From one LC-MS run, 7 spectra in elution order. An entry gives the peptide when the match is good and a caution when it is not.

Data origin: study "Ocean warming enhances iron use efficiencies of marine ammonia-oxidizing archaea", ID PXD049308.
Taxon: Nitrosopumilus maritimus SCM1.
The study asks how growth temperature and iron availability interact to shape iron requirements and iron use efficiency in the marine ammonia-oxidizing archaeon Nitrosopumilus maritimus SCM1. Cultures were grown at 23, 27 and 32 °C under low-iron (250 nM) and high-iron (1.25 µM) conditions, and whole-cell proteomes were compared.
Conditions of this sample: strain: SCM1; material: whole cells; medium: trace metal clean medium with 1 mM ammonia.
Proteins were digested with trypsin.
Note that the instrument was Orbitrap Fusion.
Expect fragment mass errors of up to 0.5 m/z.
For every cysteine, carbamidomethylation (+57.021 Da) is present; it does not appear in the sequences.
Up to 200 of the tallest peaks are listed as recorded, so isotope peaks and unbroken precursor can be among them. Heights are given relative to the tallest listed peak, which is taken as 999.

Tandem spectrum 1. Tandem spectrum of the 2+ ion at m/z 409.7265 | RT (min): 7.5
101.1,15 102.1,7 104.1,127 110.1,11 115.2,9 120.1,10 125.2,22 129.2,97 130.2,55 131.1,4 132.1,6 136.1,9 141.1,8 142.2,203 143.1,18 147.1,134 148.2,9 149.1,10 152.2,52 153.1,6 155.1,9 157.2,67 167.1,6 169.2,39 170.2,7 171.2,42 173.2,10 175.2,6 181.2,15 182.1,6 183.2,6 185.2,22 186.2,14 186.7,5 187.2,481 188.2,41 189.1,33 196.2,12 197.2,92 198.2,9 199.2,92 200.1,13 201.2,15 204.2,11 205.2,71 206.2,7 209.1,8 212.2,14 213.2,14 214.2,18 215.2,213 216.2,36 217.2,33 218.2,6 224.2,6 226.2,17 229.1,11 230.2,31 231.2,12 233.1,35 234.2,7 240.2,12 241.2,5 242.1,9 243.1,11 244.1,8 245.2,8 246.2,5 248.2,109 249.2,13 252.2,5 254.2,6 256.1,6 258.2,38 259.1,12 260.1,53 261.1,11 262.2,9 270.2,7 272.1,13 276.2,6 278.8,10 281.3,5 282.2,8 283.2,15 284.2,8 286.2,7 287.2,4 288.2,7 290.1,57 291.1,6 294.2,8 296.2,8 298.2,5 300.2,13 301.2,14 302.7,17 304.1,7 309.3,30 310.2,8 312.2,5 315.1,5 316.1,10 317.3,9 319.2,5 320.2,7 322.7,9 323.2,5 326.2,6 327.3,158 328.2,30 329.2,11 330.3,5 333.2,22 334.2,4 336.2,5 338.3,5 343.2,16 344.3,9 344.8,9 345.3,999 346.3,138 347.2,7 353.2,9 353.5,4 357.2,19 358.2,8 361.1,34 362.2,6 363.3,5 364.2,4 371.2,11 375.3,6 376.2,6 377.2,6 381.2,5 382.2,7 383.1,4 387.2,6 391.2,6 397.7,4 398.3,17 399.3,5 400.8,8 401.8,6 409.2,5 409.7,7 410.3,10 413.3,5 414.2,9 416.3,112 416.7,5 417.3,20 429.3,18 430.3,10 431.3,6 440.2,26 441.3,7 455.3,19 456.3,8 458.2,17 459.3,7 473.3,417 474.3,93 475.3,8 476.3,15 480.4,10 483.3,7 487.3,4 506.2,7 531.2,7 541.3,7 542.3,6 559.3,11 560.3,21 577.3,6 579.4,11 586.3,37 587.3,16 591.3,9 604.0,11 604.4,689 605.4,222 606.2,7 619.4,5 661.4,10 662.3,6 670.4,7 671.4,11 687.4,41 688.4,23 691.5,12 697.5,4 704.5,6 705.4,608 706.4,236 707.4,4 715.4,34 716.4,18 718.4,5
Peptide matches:
* ITMGAPTK [99%]
Monoisotopic mass: 817.4368 Da | Bond coverage: 7 of 7 | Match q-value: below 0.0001 | Measured neutral mass: 817.438 Da
Identified fragments: 104.1 (imm. M); 129.2 (y1-H2O); 147.1 (y1); 187.2 (a2); 197.2 (b2-H2O); 215.2 (b2); 230.2 (y2-H2O); 248.2 (y2); 327.3 (y3-H2O); 345.3 (y3); 346.3 (b3); 416.3 (y4); 473.3 (y5); 474.3 (b5); 475.3 (b5 13C); 586.3 (y6-H2O); 587.3 (y6-H2O 13C); 604.4 (y6); 605.4 (y6 13C); 687.4 (y7-H2O); 705.4 (y7); 706.4 (y7 13C)

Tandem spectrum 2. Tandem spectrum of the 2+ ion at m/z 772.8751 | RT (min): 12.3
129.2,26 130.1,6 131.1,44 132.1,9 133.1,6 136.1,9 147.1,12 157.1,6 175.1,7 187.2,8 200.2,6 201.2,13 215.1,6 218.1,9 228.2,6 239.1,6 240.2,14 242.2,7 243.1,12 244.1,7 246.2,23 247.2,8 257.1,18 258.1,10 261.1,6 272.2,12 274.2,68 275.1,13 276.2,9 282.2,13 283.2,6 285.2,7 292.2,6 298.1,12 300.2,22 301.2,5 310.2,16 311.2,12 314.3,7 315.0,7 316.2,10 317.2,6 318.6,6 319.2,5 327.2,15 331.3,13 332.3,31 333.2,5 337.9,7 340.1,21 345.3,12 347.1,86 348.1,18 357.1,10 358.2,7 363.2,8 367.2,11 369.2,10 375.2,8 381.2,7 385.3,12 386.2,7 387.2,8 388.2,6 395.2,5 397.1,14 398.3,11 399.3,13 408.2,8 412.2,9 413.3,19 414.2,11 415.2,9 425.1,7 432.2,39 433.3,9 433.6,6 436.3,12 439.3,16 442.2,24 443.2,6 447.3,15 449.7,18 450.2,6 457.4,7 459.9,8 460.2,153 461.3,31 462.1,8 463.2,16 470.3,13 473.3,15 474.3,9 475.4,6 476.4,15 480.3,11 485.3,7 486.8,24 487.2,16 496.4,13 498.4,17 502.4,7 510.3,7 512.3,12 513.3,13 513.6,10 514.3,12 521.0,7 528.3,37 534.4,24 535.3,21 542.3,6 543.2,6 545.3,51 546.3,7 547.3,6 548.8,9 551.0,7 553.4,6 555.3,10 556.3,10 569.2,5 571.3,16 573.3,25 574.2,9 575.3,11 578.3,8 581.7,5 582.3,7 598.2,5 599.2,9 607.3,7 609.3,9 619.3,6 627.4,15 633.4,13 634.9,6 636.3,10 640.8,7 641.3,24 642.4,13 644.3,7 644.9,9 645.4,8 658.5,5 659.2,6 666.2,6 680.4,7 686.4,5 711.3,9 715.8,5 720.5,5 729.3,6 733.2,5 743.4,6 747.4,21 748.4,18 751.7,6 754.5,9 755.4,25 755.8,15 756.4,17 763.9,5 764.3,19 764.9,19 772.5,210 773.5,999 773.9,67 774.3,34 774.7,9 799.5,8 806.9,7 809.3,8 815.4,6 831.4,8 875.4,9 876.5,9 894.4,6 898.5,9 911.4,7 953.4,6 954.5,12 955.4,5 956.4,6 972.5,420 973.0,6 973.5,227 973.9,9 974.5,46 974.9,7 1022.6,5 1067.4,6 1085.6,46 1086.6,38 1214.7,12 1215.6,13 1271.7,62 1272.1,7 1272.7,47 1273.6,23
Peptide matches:
* LCGEIPQNVSDGGAK [99%]
Monoisotopic mass: 1543.7301 Da | Bond coverage: 12 of 14 | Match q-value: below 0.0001 | Measured neutral mass: 1543.736 Da
Identified fragments: 129.2 (y1-H2O); 147.1 (y1); 201.2 (y2-NH3); 218.1 (y2); 246.2 (a2); 274.2 (b2); 331.3 (b3); 332.3 (y4); 432.2 (a4); 442.2 (b4-H2O); 443.2 (b4-H2O 13C); 447.3 (y5); 460.2 (b4); 461.3 (b4 13C); 534.4 (y6); 545.3 (a5); 555.3 (b5-H2O); 573.3 (b5); 574.2 (b5 13C); 633.4 (y7); 747.4 (y8); 875.4 (y9); 972.5 (y10); 1085.6 (y11); 1086.6 (y11 13C); 1214.7 (y12); 1271.7 (y13)

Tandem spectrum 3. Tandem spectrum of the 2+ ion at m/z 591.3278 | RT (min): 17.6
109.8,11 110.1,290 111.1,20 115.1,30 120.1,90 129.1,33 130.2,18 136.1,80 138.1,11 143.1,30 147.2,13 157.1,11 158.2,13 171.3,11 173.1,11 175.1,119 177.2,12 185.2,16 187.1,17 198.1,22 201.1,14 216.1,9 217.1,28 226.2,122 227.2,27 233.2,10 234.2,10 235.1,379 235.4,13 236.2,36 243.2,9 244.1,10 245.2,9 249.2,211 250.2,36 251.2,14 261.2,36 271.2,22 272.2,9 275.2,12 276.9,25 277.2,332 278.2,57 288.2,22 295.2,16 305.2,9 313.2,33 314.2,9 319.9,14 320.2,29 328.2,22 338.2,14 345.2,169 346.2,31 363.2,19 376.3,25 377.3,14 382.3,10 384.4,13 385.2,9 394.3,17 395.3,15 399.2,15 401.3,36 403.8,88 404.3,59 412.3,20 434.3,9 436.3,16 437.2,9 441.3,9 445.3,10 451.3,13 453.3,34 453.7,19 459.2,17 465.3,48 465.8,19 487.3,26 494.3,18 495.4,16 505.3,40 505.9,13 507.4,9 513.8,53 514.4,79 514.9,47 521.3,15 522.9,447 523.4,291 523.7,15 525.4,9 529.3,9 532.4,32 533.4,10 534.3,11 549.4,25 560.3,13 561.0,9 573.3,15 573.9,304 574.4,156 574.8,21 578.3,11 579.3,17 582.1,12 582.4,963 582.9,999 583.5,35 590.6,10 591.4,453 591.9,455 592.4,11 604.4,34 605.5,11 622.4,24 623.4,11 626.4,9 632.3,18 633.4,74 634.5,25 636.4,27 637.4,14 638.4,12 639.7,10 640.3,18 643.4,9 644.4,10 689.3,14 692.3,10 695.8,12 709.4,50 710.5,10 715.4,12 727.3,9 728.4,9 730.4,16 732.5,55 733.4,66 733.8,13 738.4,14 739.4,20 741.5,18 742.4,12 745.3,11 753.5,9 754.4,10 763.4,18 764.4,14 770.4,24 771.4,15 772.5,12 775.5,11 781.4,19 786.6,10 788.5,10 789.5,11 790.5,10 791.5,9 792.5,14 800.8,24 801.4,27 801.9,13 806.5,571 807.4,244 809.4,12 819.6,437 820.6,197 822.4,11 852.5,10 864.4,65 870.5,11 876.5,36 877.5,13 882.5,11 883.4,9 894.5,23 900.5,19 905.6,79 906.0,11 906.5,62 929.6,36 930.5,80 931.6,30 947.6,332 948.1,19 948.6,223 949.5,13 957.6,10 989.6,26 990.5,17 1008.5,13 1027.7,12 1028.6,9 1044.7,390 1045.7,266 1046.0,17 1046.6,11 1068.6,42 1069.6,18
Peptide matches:
* HPQSVTMLIR [99%]
Monoisotopic mass: 1180.6387 Da | Bond coverage: 8 of 9 | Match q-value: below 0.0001 | Measured neutral mass: 1180.641 Da
Identified fragments: 175.1 (y1); 217.1 (b2-H2O); 235.1 (b2); 271.2 (y2-NH3); 288.2 (y2); 345.2 (b3-H2O); 401.3 (y3); 522.9 (y9++); 549.4 (b5); 582.4 (prec-H2O++); 622.4 (a6); 732.5 (y6); 801.4 (y7-H2O); 819.6 (y7); 820.6 (y7 13C); 876.5 (b8-H2O); 894.5 (b8); 929.6 (y8-H2O); 930.5 (y8-NH3); 931.6 (y8-NH3 13C); 947.6 (y8); 989.6 (b9-H2O); 990.5 (b9-H2O 13C); 1044.7 (y9); 1045.7 (y9 13C)

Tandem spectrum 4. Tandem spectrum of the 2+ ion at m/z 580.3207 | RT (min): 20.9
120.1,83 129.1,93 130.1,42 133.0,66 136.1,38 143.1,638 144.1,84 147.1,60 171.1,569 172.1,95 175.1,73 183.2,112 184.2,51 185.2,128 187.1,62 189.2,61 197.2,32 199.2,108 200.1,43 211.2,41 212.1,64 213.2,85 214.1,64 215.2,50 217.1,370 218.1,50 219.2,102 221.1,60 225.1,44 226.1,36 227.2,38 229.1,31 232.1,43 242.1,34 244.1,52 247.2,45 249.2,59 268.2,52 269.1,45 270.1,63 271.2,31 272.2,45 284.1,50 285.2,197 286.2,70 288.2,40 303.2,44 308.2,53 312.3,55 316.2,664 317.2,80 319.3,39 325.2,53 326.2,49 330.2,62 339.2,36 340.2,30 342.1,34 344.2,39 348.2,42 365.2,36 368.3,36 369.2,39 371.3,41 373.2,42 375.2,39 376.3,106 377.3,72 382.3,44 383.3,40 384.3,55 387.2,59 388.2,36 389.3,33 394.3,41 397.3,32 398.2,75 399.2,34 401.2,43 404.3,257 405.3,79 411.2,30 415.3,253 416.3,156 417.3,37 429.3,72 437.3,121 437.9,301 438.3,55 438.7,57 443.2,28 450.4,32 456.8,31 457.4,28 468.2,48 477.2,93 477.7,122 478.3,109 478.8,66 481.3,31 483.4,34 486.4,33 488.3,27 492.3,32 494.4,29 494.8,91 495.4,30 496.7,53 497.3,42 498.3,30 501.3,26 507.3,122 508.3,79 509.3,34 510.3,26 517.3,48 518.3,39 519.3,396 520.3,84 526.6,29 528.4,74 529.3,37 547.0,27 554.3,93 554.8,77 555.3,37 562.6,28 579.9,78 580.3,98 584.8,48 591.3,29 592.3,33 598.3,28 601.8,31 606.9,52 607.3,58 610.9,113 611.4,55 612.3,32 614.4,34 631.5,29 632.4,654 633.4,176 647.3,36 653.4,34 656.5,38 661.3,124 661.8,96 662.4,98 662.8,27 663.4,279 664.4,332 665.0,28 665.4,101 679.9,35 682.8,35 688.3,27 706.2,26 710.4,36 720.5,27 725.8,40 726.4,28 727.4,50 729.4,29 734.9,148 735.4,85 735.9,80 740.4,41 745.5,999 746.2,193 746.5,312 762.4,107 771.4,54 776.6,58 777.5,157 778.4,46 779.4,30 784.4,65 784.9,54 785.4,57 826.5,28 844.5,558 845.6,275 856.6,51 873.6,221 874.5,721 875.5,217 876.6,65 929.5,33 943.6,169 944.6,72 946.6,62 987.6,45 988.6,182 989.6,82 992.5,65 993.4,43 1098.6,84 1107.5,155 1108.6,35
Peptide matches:
* TDVVLIDTAGR [99%]
Monoisotopic mass: 1158.6245 Da | Bond coverage: 9 of 10 | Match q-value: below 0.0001 | Measured neutral mass: 1158.627 Da
Identified fragments: 175.1 (y1); 189.2 (a2); 199.2 (b2-H2O); 217.1 (b2); 232.1 (y2); 285.2 (y3-H2O); 288.2 (a3); 303.2 (y3); 316.2 (b3); 397.3 (b4-H2O); 404.3 (y4); 405.3 (y4 13C); 415.3 (b4); 501.3 (y5-H2O); 519.3 (y5); 520.3 (y5 13C); 528.4 (b5); 614.4 (y6-H2O); 632.4 (y6); 633.4 (y6 13C); 745.5 (y7); 826.5 (y8-H2O); 844.5 (y8); 845.6 (y8 13C); 943.6 (y9); 944.6 (y9 13C)

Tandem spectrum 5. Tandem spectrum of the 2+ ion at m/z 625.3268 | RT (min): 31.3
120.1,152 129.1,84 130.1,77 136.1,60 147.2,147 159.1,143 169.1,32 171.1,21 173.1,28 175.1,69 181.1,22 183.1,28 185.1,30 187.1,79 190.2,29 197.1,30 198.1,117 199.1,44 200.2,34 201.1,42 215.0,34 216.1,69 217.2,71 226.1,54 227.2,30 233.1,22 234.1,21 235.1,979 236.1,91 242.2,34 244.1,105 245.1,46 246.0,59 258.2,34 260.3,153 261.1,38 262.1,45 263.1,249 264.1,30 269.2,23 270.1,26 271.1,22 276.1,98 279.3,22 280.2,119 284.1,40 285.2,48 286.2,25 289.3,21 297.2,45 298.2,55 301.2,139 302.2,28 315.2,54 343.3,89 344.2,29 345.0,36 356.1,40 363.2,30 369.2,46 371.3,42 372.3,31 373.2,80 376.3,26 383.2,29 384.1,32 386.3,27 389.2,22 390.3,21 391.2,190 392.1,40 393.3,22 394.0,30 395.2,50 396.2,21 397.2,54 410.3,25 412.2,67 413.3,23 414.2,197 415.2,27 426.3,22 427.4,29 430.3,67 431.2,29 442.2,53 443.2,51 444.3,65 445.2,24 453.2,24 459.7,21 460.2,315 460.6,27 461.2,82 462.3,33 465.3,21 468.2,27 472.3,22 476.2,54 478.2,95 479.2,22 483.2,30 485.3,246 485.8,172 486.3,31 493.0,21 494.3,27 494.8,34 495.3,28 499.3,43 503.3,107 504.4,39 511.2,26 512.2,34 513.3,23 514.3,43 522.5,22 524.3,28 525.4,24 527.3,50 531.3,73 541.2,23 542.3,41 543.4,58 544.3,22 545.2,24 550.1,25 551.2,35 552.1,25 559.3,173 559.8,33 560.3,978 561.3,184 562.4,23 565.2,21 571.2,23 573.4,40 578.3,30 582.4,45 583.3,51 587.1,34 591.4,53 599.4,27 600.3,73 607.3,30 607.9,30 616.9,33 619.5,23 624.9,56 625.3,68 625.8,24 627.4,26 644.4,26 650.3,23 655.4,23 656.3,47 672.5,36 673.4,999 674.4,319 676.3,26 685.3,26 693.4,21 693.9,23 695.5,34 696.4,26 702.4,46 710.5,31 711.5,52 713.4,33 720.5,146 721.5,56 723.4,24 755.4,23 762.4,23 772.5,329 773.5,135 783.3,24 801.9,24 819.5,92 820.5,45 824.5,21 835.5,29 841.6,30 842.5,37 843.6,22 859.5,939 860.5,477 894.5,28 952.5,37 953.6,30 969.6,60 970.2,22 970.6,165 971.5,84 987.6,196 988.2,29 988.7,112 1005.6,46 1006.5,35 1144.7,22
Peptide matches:
* DFQSVIGNEIK [99%]
Monoisotopic mass: 1248.6350 Da | Bond coverage: 9 of 10 | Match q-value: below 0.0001 | Measured neutral mass: 1248.639 Da
Identified fragments: 120.1 (imm. F); 129.1 (y1-H2O); 147.2 (y1); 235.1 (a2); 260.3 (y2); 263.1 (b2); 363.2 (a3); 373.2 (b3-H2O); 389.2 (y3); 391.2 (b3); 392.1 (b3 13C); 460.2 (b4-H2O); 478.2 (b4); 479.2 (b4 13C); 485.3 (y4-H2O or y9-H2O++); 503.3 (y4); 504.4 (y4 13C); 542.3 (y5-H2O); 559.3 (b5-H2O); 560.3 (y5); 561.3 (y5 13C); 655.4 (y6-H2O); 673.4 (y6); 674.4 (y6 13C); 772.5 (y7); 773.5 (y7 13C); 859.5 (y8); 860.5 (y8 13C); 969.6 (y9-H2O); 970.6 (y9-NH3); 971.5 (y9-NH3 13C); 987.6 (y9)

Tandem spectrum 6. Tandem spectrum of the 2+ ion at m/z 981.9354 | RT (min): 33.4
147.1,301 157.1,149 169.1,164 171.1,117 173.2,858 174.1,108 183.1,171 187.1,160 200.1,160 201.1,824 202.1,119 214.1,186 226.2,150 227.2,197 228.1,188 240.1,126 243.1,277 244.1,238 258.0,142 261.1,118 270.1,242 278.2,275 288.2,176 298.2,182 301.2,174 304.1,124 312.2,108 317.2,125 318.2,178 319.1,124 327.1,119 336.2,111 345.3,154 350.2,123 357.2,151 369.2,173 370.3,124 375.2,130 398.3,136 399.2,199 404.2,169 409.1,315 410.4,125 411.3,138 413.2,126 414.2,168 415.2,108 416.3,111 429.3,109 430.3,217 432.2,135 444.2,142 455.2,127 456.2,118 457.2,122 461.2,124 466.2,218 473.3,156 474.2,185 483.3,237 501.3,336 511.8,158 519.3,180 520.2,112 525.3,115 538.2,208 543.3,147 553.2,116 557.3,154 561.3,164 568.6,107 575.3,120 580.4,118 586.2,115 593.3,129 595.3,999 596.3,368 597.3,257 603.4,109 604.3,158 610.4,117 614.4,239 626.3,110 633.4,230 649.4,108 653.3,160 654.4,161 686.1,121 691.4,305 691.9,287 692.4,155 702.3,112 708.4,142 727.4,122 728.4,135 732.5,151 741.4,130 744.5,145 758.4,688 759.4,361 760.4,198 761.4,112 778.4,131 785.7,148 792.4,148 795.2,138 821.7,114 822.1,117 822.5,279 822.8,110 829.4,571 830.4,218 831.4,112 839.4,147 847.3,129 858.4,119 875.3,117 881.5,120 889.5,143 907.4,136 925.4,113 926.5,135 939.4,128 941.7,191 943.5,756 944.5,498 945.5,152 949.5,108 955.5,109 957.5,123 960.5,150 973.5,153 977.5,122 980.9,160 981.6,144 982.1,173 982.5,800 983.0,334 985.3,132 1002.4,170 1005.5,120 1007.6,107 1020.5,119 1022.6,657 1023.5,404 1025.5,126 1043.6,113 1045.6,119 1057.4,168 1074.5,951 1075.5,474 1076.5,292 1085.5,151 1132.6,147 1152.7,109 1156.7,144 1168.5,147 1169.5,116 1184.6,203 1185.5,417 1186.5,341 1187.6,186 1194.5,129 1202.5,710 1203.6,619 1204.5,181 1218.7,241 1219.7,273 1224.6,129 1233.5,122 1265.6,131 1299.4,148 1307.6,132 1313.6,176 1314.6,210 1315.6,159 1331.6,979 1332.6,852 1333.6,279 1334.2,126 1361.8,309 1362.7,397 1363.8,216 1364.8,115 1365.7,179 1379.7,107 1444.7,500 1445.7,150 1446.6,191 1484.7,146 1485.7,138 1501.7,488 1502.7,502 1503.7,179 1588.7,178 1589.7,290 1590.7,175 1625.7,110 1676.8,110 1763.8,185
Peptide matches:
* SLSSSGLEQMNAYGEMMK [99%]
Monoisotopic mass: 1961.8533 Da | Bond coverage: 16 of 17 | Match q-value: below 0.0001 | Measured neutral mass: 1961.856 Da
Identified fragments: 147.1 (y1); 173.2 (a2); 183.1 (b2-H2O); 201.1 (b2); 261.1 (y2-NH3); 270.1 (b3-H2O); 278.2 (y2); 288.2 (b3); 357.2 (b4-H2O); 375.2 (b4); 409.1 (y3); 501.3 (b6-H2O); 519.3 (b6); 538.2 (y4); 595.3 (y5); 596.3 (y5 13C); 614.4 (b7-H2O); 741.4 (y6-NH3); 758.4 (y6); 759.4 (y6 13C); 761.4 (b8); 829.4 (y7); 830.4 (y7 13C); 889.5 (b9); 943.5 (y8); 944.5 (y8 13C); 1020.5 (b10); 1074.5 (y9); 1075.5 (y9 13C); 1202.5 (y10); 1203.6 (y10 13C); 1313.6 (y11-H2O); 1314.6 (y11-NH3); 1315.6 (y11-NH3 13C); 1331.6 (y11); 1332.6 (y11 13C); 1444.7 (y12); 1445.7 (y12 13C); 1484.7 (y13-NH3); 1485.7 (y13-NH3 13C); 1501.7 (y13); 1502.7 (y13 13C); 1588.7 (y14)

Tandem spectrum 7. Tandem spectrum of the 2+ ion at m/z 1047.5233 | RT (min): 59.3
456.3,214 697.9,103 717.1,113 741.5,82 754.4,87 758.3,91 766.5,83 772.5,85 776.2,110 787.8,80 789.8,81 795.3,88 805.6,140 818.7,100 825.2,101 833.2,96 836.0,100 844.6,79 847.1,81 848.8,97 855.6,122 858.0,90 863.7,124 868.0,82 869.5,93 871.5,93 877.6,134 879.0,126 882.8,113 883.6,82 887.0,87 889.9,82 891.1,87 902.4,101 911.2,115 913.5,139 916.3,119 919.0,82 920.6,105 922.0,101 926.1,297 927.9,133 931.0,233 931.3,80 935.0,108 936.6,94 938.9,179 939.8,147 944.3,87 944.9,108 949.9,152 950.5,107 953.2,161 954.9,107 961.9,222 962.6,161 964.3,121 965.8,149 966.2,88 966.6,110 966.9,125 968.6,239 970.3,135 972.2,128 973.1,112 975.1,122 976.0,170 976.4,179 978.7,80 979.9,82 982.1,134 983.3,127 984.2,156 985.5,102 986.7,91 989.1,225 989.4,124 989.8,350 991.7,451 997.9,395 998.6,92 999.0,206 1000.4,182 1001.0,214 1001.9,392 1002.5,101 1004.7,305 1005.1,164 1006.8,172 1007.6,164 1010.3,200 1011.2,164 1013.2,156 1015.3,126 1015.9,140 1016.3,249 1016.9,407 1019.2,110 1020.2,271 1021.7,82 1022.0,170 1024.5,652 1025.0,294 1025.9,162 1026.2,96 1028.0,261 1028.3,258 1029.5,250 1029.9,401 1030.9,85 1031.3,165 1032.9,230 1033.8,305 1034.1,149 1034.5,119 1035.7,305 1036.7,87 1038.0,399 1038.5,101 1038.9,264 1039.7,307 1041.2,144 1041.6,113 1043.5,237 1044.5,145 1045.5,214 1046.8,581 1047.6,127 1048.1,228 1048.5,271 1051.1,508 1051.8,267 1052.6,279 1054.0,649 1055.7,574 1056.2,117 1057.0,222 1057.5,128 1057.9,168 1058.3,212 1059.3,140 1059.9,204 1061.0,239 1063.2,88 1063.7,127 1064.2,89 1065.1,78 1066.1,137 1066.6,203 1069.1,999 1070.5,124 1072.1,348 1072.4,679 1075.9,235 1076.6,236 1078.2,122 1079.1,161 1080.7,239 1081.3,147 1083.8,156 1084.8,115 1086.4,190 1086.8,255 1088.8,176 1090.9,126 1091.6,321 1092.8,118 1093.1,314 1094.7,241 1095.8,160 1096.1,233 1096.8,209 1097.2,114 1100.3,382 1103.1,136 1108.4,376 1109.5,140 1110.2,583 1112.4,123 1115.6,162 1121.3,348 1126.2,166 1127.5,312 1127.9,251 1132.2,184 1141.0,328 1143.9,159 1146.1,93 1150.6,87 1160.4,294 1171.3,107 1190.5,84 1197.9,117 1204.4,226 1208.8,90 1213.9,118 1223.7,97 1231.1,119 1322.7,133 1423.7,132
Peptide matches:
* VSGVAGSITVADENYVELDR [60%]
* anything else [40%]
Measured neutral mass: 2093.032 Da
Identified fragments: 754.4 (b9-H2O); 772.5 (b9); 871.5 (b10); 997.9 (y19++); 1038.5 (prec-H2O++); 1057.5 (b12); 1322.7 (y11); 1423.7 (y12)